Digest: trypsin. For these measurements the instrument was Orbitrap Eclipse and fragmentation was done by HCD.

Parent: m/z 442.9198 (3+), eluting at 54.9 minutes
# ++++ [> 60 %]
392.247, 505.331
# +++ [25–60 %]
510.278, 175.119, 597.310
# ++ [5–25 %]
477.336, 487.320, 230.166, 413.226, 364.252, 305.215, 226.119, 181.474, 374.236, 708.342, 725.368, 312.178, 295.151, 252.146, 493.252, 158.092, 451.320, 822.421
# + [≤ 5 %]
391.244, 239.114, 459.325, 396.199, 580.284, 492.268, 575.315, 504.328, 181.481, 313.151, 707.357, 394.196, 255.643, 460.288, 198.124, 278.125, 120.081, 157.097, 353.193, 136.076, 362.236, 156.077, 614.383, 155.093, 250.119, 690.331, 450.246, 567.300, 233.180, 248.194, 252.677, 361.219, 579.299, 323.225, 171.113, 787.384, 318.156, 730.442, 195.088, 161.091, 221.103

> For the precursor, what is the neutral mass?
1325.738 Da, i.e. (m/z − 1.00728) × 3.

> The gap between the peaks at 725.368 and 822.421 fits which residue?
The spacing comes out at 97.053. That corresponds to proline (P), residue mass 97.053.

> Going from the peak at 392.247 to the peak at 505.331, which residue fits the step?
With a residue mass of 113.084, leucine or isoleucine (L/I) matches the gap of 113.084.

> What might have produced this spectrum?
(+304.21)-SLPQSPTHR
Match probability: 99%
Other contenders: none found

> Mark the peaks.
{"158.092": "y1-17", "175.119": "y1", "198.124": "int PQ-28", "221.103": "int TH-18", "226.119": "int PQ", "239.114": "int TH", "255.643": "y4^2", "295.151": "y2-17", "305.215": "whole tag", "312.178": "y2", "313.151": "int PQS", "364.252": "a1", "392.247": "b1", "396.199": "y3-17", "413.226": "y3", "477.336": "a2", "487.320": "b2-18", "492.268": "y4-18", "493.252": "y4-17", "505.331": "b2", "510.278": "y4", "579.299": "y5-18", "580.284": "y5-17", "597.310": "y5", "707.357": "y6-18", "708.342": "y6-17", "725.368": "y6", "730.442": "b4", "822.421": "y7"}

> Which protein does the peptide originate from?
Caskin-1 (CASKIN1, Q8WXD9, Homo sapiens), residues 822 to 830; it is shared, with other genes numbering 1.

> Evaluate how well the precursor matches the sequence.
The calculated m/z is 442.9198, so the error is -0.1 ppm.